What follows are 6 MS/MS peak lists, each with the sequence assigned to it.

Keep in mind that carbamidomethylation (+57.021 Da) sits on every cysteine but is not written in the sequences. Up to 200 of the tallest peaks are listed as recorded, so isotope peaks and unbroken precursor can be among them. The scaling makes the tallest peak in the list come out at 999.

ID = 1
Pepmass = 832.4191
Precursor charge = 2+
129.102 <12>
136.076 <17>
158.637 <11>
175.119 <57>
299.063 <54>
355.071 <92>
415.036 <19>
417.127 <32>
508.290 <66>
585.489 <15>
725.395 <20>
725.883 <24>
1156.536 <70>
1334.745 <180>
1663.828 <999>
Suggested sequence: [+42.0106]-GDDSLILREDGYIR
Certainty: 0.90
Close rivals: none found
Precursor mass error: +1.4 ppm | Matched intensity: 82% | Backbone bonds with an ion: 5 of 13
What each peak is:
* 136.076 = imm Y
* 175.119 = y1
* 417.127 = b4
* 508.290 = y4
* 725.395 = y12^2+
* 1334.745 = y11
* 1663.828 = parent

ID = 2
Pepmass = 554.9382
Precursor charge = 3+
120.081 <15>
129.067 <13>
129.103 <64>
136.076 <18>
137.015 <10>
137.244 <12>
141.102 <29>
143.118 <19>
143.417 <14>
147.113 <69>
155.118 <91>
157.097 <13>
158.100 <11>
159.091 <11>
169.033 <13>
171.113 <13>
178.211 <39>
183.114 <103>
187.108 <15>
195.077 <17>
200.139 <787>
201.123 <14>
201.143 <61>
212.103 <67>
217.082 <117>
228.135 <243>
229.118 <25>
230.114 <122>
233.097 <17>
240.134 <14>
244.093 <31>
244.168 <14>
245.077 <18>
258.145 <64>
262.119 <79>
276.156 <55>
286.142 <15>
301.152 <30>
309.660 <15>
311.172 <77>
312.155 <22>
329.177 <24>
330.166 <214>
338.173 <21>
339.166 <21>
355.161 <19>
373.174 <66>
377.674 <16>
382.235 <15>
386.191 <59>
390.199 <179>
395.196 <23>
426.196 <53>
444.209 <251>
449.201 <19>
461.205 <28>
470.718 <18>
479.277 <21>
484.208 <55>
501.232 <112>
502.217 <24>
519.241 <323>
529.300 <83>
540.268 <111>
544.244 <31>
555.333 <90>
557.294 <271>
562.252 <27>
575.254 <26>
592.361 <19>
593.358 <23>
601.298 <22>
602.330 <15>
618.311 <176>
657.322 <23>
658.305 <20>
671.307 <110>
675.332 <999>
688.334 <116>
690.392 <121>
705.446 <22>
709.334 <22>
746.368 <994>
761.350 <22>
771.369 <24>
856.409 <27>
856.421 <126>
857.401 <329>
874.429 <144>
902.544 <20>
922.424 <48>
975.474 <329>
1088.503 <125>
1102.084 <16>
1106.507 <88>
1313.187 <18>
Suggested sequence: NITDLMTQAGVENEK
Certainty: 0.99
Close rivals: none found
Precursor mass error: -0.2 ppm | Matched intensity: 84% | Backbone bonds with an ion: 12 of 14
What each peak is:
* 129.067 = int(AG)
* 129.103 = y1-H2O
* 147.113 = y1
* 157.097 = int(GV)
* 200.139 = a2
* 201.123 = int(DL-CO)
* 201.143 = a2 isotope
* 212.103 = int(TQ-H2O)
* 217.082 = int(TD)
* 228.135 = b2
* 229.118 = int(DL)
* 230.114 = int(TQ)
* 233.097 = int(MT)
* 244.093 = int(EN)
* 258.145 = y2-H2O
* 276.156 = y2
* 286.142 = int(GVE)
* 301.152 = int(TQA)
* 309.660 = y5^2+
* 311.172 = b3-H2O
* 312.155 = b3-NH3
* 330.166 = int(ITD)
* 338.173 = y6^2+
* 373.174 = y3-NH3
* 390.199 = y3
* 426.196 = b4-H2O
* 444.209 = b4
* 461.205 = int(TDLM)
* 501.232 = y4-H2O
* 502.217 = y4-NH3
* 519.241 = y4
* 529.300 = a5
* 540.268 = b5-NH3
* 557.294 = b5
* 601.298 = y11-H2O^2+
* 618.311 = y5
* 657.322 = y6-H2O
* 658.305 = y6-NH3
* 671.307 = b6-NH3
* 675.332 = y6
* 688.334 = b6
* 709.334 = y13-H2O^2+
* 746.368 = y7
* 771.369 = b7-H2O
* 856.421 = y8-H2O
* 857.401 = y8-NH3
* 874.429 = y8
* 975.474 = y9
* 1088.503 = y10-H2O
* 1106.507 = y10

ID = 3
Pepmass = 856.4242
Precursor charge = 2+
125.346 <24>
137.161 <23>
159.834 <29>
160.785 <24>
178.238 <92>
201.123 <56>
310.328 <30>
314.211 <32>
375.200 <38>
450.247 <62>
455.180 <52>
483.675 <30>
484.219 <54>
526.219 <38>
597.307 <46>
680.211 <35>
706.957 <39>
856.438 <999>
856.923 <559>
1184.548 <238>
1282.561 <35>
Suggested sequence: SLLVDANYRDDQFR
Certainty: 0.90
Close rivals: none found
Precursor mass error: +0.8 ppm | Matched intensity: 17% | Backbone bonds with an ion: 4 of 13
What each peak is:
* 201.123 = b2
* 314.211 = b3
* 450.247 = y3
* 1184.548 = y9
* 1282.561 = y10-NH3

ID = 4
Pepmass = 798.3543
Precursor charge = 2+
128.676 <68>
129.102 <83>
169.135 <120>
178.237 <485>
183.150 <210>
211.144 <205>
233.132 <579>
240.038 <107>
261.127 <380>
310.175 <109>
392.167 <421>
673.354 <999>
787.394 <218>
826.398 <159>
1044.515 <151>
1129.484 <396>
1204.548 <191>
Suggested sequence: M[+15.9949]LMCAWNPSDLNK
Certainty: 0.85
Close rivals: something unlisted - 0.15
Precursor mass error: -0.1 ppm | Matched intensity: 62% | Backbone bonds with an ion: 5 of 12
What each peak is:
* 129.102 = y1-H2O
* 233.132 = a2
* 261.127 = b2
* 392.167 = b3
* 673.354 = y6
* 787.394 = y7
* 1044.515 = y9
* 1204.548 = y10

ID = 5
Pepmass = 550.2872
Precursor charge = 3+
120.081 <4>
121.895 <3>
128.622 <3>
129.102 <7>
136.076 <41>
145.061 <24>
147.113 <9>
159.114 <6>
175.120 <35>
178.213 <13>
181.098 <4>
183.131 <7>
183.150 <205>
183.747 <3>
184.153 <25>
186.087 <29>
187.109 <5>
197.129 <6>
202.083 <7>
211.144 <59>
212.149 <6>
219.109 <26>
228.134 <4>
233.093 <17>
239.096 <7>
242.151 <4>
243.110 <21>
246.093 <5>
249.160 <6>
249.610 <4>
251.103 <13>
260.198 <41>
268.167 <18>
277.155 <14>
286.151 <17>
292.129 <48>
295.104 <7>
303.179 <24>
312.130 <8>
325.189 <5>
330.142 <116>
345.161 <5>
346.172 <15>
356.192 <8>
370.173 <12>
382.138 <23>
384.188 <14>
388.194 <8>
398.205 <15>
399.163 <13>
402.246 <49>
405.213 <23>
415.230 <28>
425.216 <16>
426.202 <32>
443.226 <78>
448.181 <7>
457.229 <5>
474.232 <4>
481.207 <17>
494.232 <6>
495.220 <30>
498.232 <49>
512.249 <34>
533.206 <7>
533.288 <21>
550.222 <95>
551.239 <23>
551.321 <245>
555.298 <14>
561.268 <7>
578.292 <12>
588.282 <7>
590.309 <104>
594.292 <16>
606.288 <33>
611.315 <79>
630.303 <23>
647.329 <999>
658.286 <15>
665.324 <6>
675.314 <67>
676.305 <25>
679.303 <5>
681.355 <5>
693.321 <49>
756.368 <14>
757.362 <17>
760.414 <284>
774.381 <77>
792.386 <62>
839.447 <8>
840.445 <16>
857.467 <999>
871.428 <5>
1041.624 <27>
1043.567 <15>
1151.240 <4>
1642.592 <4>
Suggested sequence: SGGQIYSVPIGGMVQR
Certainty: 0.99
Close rivals: none found
Precursor mass error: -0.3 ppm | Matched intensity: 78% | Backbone bonds with an ion: 14 of 15
What each peak is:
* 136.076 = imm Y
* 145.061 = b2
* 159.114 = int(SV-CO)
* 175.120 = y1
* 183.150 = int(PI-CO)
* 184.153 = int(PI-CO) isotope
* 186.087 = int(GQ)
* 187.109 = int(SV)
* 197.129 = int(VP)
* 202.083 = b3
* 211.144 = int(PI)
* 212.149 = int(PI) isotope
* 228.134 = int(VQ)
* 233.093 = int(YS-H2O)
* 242.151 = int(QI)
* 243.110 = int(GGQ)
* 246.093 = int(GGM)
* 249.160 = int(IY-CO)
* 251.103 = int(YS)
* 268.167 = int(PIG)
* 277.155 = int(IY)
* 286.151 = y2-NH3
* 303.179 = y2
* 312.130 = b4-H2O
* 325.189 = int(PIGG)
* 330.142 = b4
* 345.161 = int(GGMV)
* 356.192 = int(GGQI)
* 402.246 = y3
* 405.213 = int(QIY)
* 415.230 = a5
* 425.216 = b5-H2O
* 426.202 = b5-NH3
* 443.226 = b5
* 533.288 = y4
* 555.298 = int(PIGGMV)
* 578.292 = a6
* 588.282 = b6-H2O
* 590.309 = y5
* 606.288 = b6
* 630.303 = y6-NH3
* 647.329 = y6
* 665.324 = a7
* 675.314 = b7-H2O
* 693.321 = b7
* 760.414 = y7
* 774.381 = b8-H2O
* 792.386 = b8
* 840.445 = y8-NH3
* 857.467 = y8
* 871.428 = b9-H2O
* 1043.567 = y10

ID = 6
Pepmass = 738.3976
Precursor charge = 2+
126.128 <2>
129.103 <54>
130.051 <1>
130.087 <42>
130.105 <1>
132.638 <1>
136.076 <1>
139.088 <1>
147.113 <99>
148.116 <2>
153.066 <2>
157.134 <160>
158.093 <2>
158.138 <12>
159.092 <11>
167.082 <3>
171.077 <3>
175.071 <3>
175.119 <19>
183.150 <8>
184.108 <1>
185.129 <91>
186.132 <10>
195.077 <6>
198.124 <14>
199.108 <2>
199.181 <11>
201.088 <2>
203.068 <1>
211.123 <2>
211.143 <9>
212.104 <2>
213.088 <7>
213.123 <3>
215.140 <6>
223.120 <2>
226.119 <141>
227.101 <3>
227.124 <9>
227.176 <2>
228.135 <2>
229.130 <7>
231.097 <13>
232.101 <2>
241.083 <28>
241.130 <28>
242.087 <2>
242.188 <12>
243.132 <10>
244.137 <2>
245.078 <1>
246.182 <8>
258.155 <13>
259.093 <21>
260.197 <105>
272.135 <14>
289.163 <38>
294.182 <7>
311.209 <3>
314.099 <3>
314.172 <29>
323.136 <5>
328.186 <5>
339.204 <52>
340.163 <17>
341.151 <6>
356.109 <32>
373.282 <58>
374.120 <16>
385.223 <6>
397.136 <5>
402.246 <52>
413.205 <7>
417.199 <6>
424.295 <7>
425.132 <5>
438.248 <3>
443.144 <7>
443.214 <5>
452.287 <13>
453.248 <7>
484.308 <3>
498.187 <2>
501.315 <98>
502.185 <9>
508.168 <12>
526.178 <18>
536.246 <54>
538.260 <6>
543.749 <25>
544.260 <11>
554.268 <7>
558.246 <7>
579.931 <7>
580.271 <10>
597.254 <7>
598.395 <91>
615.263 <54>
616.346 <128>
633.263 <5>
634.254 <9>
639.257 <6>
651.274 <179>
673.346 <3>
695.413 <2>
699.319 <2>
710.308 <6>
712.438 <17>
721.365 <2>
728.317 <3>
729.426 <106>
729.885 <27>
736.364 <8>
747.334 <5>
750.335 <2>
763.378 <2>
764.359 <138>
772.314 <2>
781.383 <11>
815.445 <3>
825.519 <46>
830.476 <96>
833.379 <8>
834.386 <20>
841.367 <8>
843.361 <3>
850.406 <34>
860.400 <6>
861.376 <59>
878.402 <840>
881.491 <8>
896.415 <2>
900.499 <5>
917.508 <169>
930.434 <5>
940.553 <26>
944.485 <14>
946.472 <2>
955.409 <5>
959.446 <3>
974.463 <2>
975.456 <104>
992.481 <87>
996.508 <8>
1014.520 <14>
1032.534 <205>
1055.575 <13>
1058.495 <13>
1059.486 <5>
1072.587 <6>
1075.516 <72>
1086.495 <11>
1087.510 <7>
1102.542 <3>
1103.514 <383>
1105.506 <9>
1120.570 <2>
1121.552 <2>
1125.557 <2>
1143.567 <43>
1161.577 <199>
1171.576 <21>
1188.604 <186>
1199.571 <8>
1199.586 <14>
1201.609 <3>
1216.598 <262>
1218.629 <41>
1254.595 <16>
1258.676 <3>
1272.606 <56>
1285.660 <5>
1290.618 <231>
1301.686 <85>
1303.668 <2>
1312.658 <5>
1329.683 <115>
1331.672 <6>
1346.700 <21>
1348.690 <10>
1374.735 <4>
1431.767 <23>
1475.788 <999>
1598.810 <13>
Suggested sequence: TRYDDINPQLLK
Certainty: 0.99
Close rivals: none found
Precursor mass error: +1.8 ppm | Matched intensity: 63% | Backbone bonds with an ion: 11 of 11
What each peak is:
* 129.103 = y1-H2O
* 130.087 = y1-NH3
* 130.105 = y1-H2O isotope
* 136.076 = imm Y
* 147.113 = y1
* 148.116 = y1 isotope
* 184.108 = int(NP-CO)
* 198.124 = int(PQ-CO)
* 199.181 = int(LL-CO)
* 212.104 = int(NP)
* 226.119 = int(PQ)
* 227.124 = int(PQ) isotope
* 227.176 = int(LL)
* 228.135 = int(IN)
* 241.130 = b2-NH3
* 242.188 = y2-H2O
* 258.155 = b2
* 260.197 = y2
* 339.204 = int(PQL)
* 340.163 = int(NPQ)
* 373.282 = y3
* 452.287 = int(PQLL)
* 453.248 = int(INPQ)
* 536.246 = b4
* 543.749 = b9-NH3^2+
* 598.395 = y5
* 633.263 = b5-H2O
* 634.254 = b5-NH3
* 651.274 = b5
* 695.413 = y6-NH3
* 712.438 = y6
* 729.885 = parent-NH3^2+
* 736.364 = a6
* 747.334 = b6-NH3
* 764.359 = b6
* 825.519 = y7
* 850.406 = a7
* 861.376 = b7-NH3
* 878.402 = b7
* 940.553 = y8
* 975.456 = b8
* 1055.575 = y9
* 1075.516 = a9
* 1086.495 = b9-NH3
* 1103.514 = b9
* 1188.604 = a10
* 1199.571 = b10-NH3
* 1201.609 = y10-NH3
* 1216.598 = b10
* 1218.629 = y10
* 1301.686 = a11
* 1312.658 = b11-NH3
* 1329.683 = b11
* 1374.735 = y11
* 1475.788 = parent

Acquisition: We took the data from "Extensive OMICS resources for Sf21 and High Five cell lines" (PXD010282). The study covers Spodoptera frugiperda and Trichoplusia ni. Protease used: trypsin. Where isotope peaks gave a fragment's charge, it was converted to its singly charged m/z.